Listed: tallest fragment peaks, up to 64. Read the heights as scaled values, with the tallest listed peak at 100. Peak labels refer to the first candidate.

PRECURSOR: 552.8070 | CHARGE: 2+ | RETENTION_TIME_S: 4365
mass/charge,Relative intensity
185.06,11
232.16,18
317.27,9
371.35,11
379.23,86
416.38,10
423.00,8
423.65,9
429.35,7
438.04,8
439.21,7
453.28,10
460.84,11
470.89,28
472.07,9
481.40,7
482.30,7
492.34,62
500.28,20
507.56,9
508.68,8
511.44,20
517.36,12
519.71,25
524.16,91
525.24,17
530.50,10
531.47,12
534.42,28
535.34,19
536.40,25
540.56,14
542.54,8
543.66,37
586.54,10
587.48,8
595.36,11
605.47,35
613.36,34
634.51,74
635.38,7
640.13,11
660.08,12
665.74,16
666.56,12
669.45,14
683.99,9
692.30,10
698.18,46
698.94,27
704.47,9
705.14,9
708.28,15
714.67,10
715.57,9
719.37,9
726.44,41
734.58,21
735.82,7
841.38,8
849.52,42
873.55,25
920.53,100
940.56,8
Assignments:
- b2, 185.06
- y2, 232.16
- b4, 371.35
- y3, 379.23
- y8^2+, 460.84
- y4, 492.34
- b5, 500.28
- y9^2+, 517.36
- p-H2O^2+, 543.66
- b6-H2O, 595.36
- y5, 605.47
- b6, 613.36
- b7, 726.44
- y6, 734.58
- y7, 849.52
- b8, 873.55
- y8, 920.53
Suggested sequence: ALADELLFGR (99%)
PTMs: none
Chemical formula: C50H81N13O15
Monoisotopic mass: 1103.5975 Da
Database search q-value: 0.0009
Residues the ladder does not order: G9-R10

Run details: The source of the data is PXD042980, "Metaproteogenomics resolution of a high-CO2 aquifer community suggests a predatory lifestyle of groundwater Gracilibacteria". Sample details: organism: groundwater microbial community; material: filtered groundwater biomass; setting: high-CO2 cold-water geyser groundwater; extract: SDS protein extract, in-gel tryptic digest. Proteins were digested with trypsin. Tandem mass spectra were obtained on LTQ Orbitrap Elite by means of CID fragmentation. MS2 resolution: low (0.5 m/z tolerance).